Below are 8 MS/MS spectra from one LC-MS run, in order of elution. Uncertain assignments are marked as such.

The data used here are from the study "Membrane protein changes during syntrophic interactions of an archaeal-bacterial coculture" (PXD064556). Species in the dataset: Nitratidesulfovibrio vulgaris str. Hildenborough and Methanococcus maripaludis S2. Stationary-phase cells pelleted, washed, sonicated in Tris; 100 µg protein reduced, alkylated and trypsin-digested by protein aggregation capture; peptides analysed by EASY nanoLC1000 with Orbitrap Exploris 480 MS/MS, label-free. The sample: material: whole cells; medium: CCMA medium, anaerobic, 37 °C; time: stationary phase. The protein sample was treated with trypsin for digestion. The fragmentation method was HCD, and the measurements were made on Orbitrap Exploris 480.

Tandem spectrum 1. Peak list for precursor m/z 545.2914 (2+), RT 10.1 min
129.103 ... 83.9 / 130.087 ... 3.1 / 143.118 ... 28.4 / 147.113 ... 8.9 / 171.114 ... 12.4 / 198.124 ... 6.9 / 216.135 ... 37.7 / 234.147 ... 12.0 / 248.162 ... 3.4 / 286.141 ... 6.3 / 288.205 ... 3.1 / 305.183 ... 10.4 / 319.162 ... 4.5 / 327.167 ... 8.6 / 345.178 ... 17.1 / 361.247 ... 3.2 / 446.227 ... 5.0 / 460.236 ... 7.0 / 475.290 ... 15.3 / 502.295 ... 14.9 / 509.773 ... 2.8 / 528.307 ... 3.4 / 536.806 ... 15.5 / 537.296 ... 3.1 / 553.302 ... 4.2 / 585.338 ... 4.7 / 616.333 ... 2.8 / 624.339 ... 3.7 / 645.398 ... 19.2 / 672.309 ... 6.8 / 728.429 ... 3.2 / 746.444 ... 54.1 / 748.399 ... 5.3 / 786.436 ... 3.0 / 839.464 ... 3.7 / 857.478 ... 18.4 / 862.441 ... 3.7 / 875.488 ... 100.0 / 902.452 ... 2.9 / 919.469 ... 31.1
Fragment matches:
  147.11 y1
  248.16 y2
  361.25 y3
  585.34 y5
  748.40 y6
  862.44 y7
  919.47 y8
  460.24 y8^2
  509.77 y9^2
  171.11 b2
  129.10 y1-H2O
  130.09 y1-NH3
  902.45 y8-NH3
  143.12 a2
Best match: AVGNYSHITK, confident
Matched intensity: 34%; Precursor neutral mass: 1088.568 Da; Residues the ladder does not order: S6-H7
Further peaks fit a co-eluting peptide: SKETVAGLASK (2+), giving b2 216.14, y2 234.15, y3 305.18, b3 345.18, b4 446.23, y5 475.29, b6 616.33, y7 645.40, y8 746.44, b8 786.44, b9 857.48, y9 875.49

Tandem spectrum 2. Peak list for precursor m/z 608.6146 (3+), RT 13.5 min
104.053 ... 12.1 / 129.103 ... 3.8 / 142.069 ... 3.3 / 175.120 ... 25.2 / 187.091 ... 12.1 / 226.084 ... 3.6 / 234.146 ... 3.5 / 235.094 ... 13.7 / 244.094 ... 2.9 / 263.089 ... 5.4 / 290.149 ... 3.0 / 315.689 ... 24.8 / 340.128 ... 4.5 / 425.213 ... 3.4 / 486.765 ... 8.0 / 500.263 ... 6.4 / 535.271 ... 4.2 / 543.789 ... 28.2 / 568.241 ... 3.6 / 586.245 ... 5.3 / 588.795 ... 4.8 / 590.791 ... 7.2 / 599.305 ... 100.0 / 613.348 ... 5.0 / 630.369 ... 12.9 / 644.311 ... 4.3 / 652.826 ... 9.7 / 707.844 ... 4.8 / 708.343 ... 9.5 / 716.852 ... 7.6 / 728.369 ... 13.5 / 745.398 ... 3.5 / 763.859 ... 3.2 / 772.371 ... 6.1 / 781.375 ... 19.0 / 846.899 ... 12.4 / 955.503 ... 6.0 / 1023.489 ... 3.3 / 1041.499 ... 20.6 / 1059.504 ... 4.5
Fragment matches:
  234.15 y2
  588.80 y10^2
  652.83 y11^2
  716.85 y12^2
  781.38 y13^2
  846.90 y14^2
  263.09 b2
  129.10 y1-H2O
  644.31 y11-NH3^2
  707.84 y12-H2O^2
  708.34 y12-NH3^2
  772.37 y13-H2O^2
  235.09 a2
  104.05 Imm-M
Best match: MMEQQNAQIRDNMSK, fairly confident
Matched intensity: 27%; Precursor neutral mass: 1822.822 Da; Residues the ladder does not order: N6-M13, S14-K15
Further peaks fit a co-eluting peptide: ENGGIDLARDR (2+), giving y1 175.12, b2 244.09, y2 290.15, b6 586.25, y5 630.37, y6 745.40, b10 1041.50

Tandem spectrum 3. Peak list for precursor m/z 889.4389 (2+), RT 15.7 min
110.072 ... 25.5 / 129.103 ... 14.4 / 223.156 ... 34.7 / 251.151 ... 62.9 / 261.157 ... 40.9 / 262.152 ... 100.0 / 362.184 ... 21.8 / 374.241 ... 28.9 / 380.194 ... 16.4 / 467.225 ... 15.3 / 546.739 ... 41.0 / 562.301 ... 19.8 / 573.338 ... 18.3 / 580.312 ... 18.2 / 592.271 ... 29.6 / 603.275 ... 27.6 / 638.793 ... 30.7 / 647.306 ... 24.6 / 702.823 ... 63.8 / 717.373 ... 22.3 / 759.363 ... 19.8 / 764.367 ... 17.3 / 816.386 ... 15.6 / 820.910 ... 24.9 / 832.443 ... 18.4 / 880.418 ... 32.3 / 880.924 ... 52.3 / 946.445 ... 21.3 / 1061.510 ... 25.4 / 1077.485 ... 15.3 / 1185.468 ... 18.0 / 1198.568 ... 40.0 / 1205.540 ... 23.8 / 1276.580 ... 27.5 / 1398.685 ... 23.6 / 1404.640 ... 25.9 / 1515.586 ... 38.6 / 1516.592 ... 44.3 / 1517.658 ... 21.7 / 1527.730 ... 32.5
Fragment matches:
  261.16 y2
  374.24 y3
  573.34 y5
  832.44 y7
  1061.51 y9
  1198.57 y10
  1398.69 y12
  1527.73 y13
  764.37 y13^2
  820.91 y14^2
  251.15 b2
  380.19 b3
  467.23 b4
  580.31 b5
  717.37 b6
  946.45 b8
  1077.49 b9
  1205.54 b10
  603.28 b10^2
  1276.58 b11
  638.79 b11^2
  1404.64 b12
  702.82 b12^2
  759.36 b13^2
  816.39 b14^2
  129.10 y1-H2O
  362.18 b3-H2O
  562.30 b5-H2O
  223.16 a2
  880.92 precursor-NH3^2
  110.07 Imm-H
Best match: HLESLHNDMQAQLNK, confident
Matched intensity: 71%; Precursor neutral mass: 1776.863 Da; Residues the ladder does not order: N7-D8

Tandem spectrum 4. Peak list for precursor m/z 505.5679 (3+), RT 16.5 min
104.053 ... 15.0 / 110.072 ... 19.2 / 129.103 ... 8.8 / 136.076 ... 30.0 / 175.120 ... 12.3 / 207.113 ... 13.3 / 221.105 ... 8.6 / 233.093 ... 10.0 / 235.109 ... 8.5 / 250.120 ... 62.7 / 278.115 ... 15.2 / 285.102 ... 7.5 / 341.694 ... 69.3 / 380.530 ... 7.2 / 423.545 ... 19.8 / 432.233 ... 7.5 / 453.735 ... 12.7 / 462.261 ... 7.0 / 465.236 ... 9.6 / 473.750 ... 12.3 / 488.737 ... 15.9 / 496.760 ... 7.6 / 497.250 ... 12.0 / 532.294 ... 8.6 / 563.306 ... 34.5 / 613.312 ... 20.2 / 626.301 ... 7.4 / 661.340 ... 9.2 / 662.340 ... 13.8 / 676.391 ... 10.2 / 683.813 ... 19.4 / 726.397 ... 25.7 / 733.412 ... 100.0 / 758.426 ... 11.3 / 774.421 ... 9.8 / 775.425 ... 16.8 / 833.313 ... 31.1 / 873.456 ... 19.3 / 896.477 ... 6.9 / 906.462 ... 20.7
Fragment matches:
  175.12 y1
  341.69 y5^2
  380.53 y9^3
  423.55 y10^3
  833.31 b7
  496.76 y8-H2O^2
  497.25 y8-NH3^2
  626.30 y10-NH3^2
  683.81 y11-NH3^2
  104.05 Imm-M
Best match: MDEERGDFGFRR, tentative
Precursor neutral mass: 1513.682 Da

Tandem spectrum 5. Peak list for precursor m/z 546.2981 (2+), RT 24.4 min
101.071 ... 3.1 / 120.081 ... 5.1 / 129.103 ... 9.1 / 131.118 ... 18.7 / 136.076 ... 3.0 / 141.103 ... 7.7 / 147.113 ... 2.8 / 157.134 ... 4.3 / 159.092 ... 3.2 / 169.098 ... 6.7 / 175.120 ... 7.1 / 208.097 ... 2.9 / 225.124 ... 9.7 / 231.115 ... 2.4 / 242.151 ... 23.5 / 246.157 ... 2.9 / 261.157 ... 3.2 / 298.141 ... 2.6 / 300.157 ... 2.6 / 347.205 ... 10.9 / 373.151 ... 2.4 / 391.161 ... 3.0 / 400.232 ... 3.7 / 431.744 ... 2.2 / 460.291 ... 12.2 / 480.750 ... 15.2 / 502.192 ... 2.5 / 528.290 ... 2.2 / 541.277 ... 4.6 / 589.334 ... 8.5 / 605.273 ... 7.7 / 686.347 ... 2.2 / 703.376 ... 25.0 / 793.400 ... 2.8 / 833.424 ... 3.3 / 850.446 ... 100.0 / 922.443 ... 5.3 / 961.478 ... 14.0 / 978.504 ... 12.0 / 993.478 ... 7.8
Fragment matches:
  175.12 y1
  246.16 y2
  347.21 y3
  460.29 y4
  589.33 y5
  703.38 y6
  850.45 y7
  978.50 y8
  242.15 b2
  686.35 y6-NH3
  833.42 y7-NH3
  961.48 y8-NH3
  480.75 y8-H2O^2
  225.12 b2-NH3
  373.15 FNE-H2O internal
  391.16 FNE internal
  101.07 Imm-Q
  120.08 Imm-F
Best match: IQFNEITAR, confident
Matched intensity: 71%; Precursor neutral mass: 1090.582 Da; Residues the ladder does not order: none

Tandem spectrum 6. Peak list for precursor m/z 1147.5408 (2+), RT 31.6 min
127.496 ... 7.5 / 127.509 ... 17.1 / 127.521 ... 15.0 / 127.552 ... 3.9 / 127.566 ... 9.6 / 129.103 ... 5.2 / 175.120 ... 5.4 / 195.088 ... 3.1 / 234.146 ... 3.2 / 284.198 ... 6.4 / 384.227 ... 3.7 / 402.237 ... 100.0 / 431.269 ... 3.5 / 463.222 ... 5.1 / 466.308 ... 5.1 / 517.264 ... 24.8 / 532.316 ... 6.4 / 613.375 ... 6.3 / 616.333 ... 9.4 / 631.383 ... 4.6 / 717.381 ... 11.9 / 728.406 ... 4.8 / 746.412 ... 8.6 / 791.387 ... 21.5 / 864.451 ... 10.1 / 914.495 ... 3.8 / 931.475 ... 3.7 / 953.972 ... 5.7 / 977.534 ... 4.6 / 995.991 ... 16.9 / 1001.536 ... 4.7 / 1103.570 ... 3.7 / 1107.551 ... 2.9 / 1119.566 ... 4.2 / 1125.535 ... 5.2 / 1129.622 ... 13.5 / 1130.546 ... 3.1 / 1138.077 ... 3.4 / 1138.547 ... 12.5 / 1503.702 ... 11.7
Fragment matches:
  175.12 y1
  791.39 y7
  931.48 y17^2
  995.99 y18^2
  1503.70 b14
  1138.55 precursor-H2O^2
Best match: STDEINRIASETADAMQQSAR, tentative
Precursor neutral mass: 2293.067 Da

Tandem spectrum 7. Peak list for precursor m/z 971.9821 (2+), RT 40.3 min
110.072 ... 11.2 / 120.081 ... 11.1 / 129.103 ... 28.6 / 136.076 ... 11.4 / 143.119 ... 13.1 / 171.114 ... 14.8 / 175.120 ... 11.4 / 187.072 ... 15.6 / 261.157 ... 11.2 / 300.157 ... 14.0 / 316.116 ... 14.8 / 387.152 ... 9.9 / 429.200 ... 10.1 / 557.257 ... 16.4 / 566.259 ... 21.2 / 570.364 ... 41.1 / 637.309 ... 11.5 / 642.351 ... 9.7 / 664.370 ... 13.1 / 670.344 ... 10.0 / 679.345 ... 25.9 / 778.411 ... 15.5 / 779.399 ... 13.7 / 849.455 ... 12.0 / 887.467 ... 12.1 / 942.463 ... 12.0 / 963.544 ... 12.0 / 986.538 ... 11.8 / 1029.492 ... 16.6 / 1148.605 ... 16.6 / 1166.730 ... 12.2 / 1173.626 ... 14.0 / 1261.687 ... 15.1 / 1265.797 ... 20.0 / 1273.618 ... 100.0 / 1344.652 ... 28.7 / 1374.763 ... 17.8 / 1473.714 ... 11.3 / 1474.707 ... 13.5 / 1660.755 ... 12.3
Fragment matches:
  664.37 y5
  779.40 y6
  942.46 y7
  1029.49 y8
  1273.62 y10
  637.31 y10^2
  1344.65 y11
  171.11 b2
  670.34 b7
  129.10 y1-H2O
  143.12 a2
  642.35 a7
  316.12 GEE internal
  387.15 GEEA internal
  120.08 Imm-F
  136.08 Imm-Y
Best match: GLIGEEAPFSYDQFLEK, confident
Matched intensity: 46%; Precursor neutral mass: 1941.950 Da; Residues the ladder does not order: G1-L2, I3-E6, P8-F9, Q13-K17
Further peaks fit a co-eluting peptide: EAVEHIVALDAILPIVNK (2+), giving y2 261.16, b3 300.16, b4 429.20, b5 566.26, y5 570.36, b6 679.35, b7 778.41, b8 849.46, b11 1148.61, b12 1261.69, y12 1265.80, b13 1374.76

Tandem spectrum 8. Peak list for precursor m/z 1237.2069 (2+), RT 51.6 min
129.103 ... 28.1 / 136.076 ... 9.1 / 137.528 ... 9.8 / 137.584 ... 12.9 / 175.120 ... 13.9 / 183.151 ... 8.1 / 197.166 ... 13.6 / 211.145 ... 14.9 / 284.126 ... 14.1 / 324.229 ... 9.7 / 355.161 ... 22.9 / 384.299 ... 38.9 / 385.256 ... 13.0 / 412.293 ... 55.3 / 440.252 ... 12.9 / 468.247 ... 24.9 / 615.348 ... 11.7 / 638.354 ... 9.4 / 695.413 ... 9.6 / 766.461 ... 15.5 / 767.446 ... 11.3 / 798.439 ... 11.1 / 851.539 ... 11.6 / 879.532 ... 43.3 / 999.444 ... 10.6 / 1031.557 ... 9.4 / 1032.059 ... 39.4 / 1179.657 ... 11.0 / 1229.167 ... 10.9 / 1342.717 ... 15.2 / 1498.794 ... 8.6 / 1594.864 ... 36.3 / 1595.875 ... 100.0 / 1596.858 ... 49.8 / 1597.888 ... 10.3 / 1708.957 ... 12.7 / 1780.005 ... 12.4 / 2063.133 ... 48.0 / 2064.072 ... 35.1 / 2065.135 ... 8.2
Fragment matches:
  175.12 y1
  385.26 y3
  1594.86 y14
  1031.56 y19^2
  412.29 b4
  695.41 b7
  766.46 b8
  879.53 b9
  384.30 a4
  851.54 a9
  284.13 PGE internal
  355.16 PGEA internal
  468.25 PGEAL internal
  136.08 Imm-Y
Best match: KLGIPGEALPGVYSGLEFLFPIR, fairly confident
Matched intensity: 38%; Precursor neutral mass: 2472.399 Da; Residues the ladder does not order: K1-I4, P5-E7, P10-F20, P21-I22